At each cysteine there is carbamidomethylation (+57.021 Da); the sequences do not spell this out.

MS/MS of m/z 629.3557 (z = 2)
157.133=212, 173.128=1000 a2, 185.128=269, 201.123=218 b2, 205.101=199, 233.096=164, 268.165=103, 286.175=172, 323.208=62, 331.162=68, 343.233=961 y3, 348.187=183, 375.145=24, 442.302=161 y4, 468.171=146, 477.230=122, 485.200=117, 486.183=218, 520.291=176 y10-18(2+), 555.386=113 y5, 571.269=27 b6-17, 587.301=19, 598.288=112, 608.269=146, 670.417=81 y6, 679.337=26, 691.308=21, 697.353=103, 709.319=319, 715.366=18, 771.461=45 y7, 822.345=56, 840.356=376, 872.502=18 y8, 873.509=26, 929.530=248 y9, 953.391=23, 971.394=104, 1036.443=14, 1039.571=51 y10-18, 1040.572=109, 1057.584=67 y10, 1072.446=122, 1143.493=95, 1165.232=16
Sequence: TVQGTTDIVPVK
Estimated probability: 99%
Formula: C55H96N14O19; Precursor error: -0.6 ppm; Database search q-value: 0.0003; Protein: LOW QUALITY PROTEIN: complement factor I (cfi, A0ABM3EF61); Observed mass: 1256.697 Da; Stretches of unproven order: T1-V2, P10-K12
Further peaks fit a co-eluting peptide: IATMMTMENSK/2 at m/z 628.79, with b2 185.13, b3 286.18, y3 348.19, y4 477.23, y5 608.27, y6 709.32, y7 840.36, y8 971.39, y9 1072.45

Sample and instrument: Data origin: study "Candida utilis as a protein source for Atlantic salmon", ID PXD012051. Origin (species): Salmo salar. Experimental condition: material: blood plasma. Peptides were produced with trypsin as the protease. The mass spectrometer used for acquisition was Q Exactive.